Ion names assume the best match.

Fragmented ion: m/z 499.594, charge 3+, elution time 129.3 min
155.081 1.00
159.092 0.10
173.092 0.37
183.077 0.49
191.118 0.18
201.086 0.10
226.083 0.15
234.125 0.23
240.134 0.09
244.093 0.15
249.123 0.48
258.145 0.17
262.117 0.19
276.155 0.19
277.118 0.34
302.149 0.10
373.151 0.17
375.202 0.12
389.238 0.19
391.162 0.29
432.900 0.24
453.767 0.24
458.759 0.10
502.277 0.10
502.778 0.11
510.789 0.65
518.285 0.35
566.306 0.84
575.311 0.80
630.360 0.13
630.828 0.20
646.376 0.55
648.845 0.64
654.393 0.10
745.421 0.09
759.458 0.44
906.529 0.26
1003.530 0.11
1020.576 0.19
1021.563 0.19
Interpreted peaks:
- 276.155: y2 +EK
- 389.238: y3 +L
- 518.285: y4 +E
- 646.376: y5 +K
- 759.458: y6 +I
- 906.529: y7 +F
- 453.767: y7++
- 1020.576: y8 +N
- 510.789: y8++
- 575.311: y9++ +E
- 648.845: y10++ +F
- 432.900: y10+++
- 201.086: b2 +EA
- 258.145: y2-H2O
- 502.277: y8-NH3++
- 566.306: y9-H2O++
- 183.077: b2-H2O
- 173.092: a2
- 226.083: int. EN-H2O
- 234.125: int. NF-CO
- 244.093: int. EN
- 249.123: int. FE-CO
- 262.117: int. NF
- 277.118: int. FE
- 373.151: int. FEN-H2O
- 375.202: int. NFI
- 391.162: int. FEN
- 502.778: y8-NH3++ M+1
Proposed peptide: EAFENFIKELEK (near certain)
Calculated mass: 1495.7559 Da | Bond coverage: 9 of 11 | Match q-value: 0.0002 | Protein: Glutamyl-tRNA(Gln) amidotransferase subunit A (gatA, O66610) | Residues: 271-282 | Organism: Aquifex aeolicus | Stretches of unproven order: E1-A2, E11-K12

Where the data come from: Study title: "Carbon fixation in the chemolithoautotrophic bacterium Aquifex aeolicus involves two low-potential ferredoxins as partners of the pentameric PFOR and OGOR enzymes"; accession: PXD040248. This sample is of Aquifex aeolicus origin. Experimental condition: strain: VF5; material: cells; medium: SME mineral medium with H2/CO2 and thiosulfate; time: late exponential phase; extract: soluble fraction. The protein sample was treated with trypsin for digestion. Fragmentation by HCD; spectra measured on Q Exactive.